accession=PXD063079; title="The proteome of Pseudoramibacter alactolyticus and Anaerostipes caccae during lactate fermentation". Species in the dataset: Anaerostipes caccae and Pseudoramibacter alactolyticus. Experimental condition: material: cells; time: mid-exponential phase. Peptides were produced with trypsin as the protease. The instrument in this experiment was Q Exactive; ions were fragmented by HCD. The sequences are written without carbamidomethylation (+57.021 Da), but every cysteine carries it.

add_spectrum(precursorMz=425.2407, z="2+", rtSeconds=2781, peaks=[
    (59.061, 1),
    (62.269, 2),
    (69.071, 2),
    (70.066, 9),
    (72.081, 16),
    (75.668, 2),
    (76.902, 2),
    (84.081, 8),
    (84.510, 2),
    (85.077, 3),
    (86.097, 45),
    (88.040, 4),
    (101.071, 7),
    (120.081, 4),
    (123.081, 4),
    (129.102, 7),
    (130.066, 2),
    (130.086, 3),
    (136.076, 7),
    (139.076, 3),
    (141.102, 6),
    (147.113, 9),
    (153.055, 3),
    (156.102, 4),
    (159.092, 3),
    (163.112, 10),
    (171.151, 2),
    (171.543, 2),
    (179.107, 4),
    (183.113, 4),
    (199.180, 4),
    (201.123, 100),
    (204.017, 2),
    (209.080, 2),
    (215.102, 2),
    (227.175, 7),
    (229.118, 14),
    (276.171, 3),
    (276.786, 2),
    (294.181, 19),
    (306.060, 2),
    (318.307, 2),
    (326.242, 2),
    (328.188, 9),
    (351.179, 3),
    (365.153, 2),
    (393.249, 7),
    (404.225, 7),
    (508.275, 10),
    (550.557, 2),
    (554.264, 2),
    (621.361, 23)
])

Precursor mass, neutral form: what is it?
848.467 Da = 2 × (m/z − 1.00728).

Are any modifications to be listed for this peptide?
No.

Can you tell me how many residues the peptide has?
7 residues in total.

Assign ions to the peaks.
147.113 -> y1 +K; 294.181 -> y2 +F; 393.249 -> y3 +V; 508.275 -> y4 +D; 621.361 -> y5 +L; 229.118 -> b2 +DI; 129.102 -> y1-H2O; 130.086 -> y1-NH3; 276.171 -> y2-H2O; 88.040 -> a1; 201.123 -> a2; 199.180 -> IL-CO internal; 215.102 -> DV internal; 227.175 -> IL internal; 328.188 -> LDV internal; 72.081 -> immonium V; 84.081 -> immonium K-NH3; 86.097 -> immonium L/I; 120.081 -> immonium F

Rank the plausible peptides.
DILDVFK
Est. probability: 99%

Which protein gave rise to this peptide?
2-isopropylmalate synthase (leuA, B0MIX5, Anaerostipes caccae), residues 433 to 439.

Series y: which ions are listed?
y1, y2, y3, y4 and y5.

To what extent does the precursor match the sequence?
That is an error of +2.9 ppm, since the calculated m/z is 425.2395.

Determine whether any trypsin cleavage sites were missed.
None were missed.